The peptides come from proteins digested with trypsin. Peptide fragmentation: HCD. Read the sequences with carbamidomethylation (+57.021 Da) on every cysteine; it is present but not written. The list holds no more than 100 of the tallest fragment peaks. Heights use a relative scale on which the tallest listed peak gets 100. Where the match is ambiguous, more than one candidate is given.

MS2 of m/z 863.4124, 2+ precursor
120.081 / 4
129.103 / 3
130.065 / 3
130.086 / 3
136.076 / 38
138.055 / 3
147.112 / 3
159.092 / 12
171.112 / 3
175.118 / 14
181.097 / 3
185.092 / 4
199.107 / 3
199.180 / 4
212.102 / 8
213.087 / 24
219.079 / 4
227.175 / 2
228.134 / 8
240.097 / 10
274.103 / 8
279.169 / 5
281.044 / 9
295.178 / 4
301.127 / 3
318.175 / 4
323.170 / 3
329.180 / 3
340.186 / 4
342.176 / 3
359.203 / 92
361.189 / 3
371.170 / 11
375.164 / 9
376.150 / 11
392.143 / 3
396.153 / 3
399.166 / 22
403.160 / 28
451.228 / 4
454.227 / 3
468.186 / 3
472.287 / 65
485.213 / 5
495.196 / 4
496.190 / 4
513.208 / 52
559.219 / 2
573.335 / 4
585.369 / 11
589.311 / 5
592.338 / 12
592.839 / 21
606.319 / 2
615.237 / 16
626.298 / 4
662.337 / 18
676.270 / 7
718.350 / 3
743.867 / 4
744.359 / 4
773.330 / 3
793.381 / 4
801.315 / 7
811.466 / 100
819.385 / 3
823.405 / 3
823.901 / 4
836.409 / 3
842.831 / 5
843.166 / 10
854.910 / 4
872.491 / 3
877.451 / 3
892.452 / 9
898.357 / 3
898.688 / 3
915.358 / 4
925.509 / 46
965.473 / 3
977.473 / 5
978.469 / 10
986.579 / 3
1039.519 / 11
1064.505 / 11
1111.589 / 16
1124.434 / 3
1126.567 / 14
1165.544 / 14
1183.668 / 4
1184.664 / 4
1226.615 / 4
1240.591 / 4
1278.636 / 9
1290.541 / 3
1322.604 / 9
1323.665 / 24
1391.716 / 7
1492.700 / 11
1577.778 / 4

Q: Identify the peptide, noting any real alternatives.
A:
1. [Gln->pyro-Glu]-QQYPDWNPEILPSR, probability 0.99

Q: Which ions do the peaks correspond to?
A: [(136.076, "imm(Y)"), (159.092, "imm(W)"), (175.118, "y1"), (185.092, "internal PS"), (199.180, "internal IL-CO"), (212.102, "a2"), (213.087, "internal PD"), (227.175, "internal IL"), (240.097, "b2"), (301.127, "internal WN"), (340.186, "internal PEI"), (342.176, "y3-NH3"), (359.203, "y3"), (375.164, "a3"), (376.150, "internal YPD"), (399.166, "internal PDW"), (403.160, "b3"), (454.227, "internal NPEI"), (472.287, "y4"), (513.208, "internal PDWN"), (585.369, "y5"), (615.237, "b5"), (662.337, "y11²⁺"), (743.867, "y12²⁺"), (801.315, "b6"), (811.466, "y7"), (915.358, "b7"), (925.509, "y8"), (1111.589, "y9"), (1124.434, "b9-NH3"), (1226.615, "y10"), (1323.665, "y11")]